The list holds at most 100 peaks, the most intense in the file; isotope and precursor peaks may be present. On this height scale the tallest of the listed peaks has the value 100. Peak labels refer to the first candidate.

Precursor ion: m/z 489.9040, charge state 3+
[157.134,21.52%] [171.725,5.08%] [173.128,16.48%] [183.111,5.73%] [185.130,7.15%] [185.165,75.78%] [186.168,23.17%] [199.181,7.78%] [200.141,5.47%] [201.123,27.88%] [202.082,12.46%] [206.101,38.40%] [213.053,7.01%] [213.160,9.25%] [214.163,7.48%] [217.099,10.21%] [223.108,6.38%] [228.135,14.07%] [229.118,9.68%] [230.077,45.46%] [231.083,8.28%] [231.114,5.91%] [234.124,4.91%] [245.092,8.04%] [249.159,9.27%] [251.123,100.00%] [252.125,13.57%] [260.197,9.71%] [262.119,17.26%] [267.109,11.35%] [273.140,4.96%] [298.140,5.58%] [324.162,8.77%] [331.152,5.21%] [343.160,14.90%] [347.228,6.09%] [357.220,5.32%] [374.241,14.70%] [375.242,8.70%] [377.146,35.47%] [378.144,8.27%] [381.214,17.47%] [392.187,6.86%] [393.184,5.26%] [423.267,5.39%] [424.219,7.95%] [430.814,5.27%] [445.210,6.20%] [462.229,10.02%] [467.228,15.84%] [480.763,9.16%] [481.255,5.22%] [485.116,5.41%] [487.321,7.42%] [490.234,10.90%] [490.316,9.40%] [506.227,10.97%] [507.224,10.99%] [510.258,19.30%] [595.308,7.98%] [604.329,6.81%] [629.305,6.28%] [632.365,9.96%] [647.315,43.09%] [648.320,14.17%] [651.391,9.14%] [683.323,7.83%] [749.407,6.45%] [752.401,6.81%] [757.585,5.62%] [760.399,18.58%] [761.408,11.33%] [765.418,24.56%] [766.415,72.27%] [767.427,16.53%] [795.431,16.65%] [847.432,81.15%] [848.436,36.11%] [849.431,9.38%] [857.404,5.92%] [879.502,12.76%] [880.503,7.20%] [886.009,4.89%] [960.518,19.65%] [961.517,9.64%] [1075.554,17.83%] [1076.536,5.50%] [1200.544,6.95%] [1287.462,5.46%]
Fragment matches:
a2: 251.123
a2 isotope: 252.125
y5++: 324.162
NDI internal: 343.160
FND internal: 377.146
y3: 381.214
y7++: 424.219
SIHE internal: 467.228
y8++: 480.763
FNDI internal: 490.234
y4: 510.258
y5-H2O: 629.305
y5: 647.315
y5 isotope: 648.320
y6: 760.399
y6 isotope: 761.408
y7: 847.432
y7 isotope: 848.436
y8: 960.518
y8 isotope: 961.517
y9: 1075.554
Shortlist:
1. MFNDISIHESFK - firm, 99%
Formula: C66H98N16O20S
Monoisotopic mass: 1466.6864 Da
Error: +2.6 ppm
Cleavages seen: 7 of 11
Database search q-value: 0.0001
Observed mass: 1466.690 Da

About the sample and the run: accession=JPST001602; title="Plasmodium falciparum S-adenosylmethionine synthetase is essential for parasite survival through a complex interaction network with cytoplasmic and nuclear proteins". Experimental condition: organism: Plasmodium falciparum; strain: NF54; extract: streptavidin pull-down of biotinylated proteins; method: nanoLC-MS/MS Orbitrap Exploris 480 DDA positive mode. The peptides come from proteins digested with trypsin. Method used for fragmentation: HCD.